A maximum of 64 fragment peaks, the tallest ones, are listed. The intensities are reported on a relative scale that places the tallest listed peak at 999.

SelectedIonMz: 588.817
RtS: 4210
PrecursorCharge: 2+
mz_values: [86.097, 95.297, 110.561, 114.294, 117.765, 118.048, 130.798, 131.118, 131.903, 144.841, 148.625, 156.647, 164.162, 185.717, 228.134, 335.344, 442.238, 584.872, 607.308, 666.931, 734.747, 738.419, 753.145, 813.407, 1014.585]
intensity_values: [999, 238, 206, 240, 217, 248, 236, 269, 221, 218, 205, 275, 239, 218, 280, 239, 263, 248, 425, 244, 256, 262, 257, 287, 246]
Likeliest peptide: INLTQPDFTK [60%] / other [40%]
Neutral mass: 1175.619 Da
Peak identities: 86.097 (Imm-L/I), 228.134 (b2), 607.308 (y5)

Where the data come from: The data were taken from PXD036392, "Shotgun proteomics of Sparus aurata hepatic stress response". The biological material was derived from Sparus aurata. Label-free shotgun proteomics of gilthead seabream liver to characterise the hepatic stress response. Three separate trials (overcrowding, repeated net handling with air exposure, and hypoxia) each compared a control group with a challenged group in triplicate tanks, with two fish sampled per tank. Sample details: material: liver; trial: hypoxia; time: 48 h. Digestion protease: trypsin. Instrument used: Q Exactive.